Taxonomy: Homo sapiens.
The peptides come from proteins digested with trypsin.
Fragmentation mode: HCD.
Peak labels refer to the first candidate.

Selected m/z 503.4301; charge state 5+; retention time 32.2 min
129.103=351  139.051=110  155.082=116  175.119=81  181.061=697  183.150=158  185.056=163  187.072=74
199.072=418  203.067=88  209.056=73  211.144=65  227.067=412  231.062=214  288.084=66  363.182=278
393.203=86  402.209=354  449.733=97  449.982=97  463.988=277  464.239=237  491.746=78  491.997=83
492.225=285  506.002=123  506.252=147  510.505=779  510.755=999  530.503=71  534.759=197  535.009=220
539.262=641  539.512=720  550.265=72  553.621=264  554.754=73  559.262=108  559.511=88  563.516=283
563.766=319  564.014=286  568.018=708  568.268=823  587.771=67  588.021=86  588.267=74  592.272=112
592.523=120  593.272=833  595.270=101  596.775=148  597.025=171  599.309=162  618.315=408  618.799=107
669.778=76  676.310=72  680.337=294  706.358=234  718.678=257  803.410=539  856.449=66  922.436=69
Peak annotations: 175.12 [y_1], 227.07 [b_2-H2O], 288.08 [int. N[+0.9840]DG], 363.18 [y_3], 393.20 [y_7-H2O²⁺], 402.21 [y_7²⁺], 492.23 [y_4], 553.62 [y_15³⁺], 593.27 [y_5], 599.31 [y_16³⁺], 618.32 [y_17³⁺], 680.34 [y_19³⁺], 706.36 [y_6], 718.68 [y_20³⁺], 803.41 [y_7]
Candidate sequences:
1) EDN[+0.9840]DGEGHARPQSGMKPLTEGMR [50%]
2) EDNDGEGHARPQ[+0.9840]SGMKPLTEGMR [45%]
The peaks do not settle the modification site.
Neutral mass: 2512.114 Da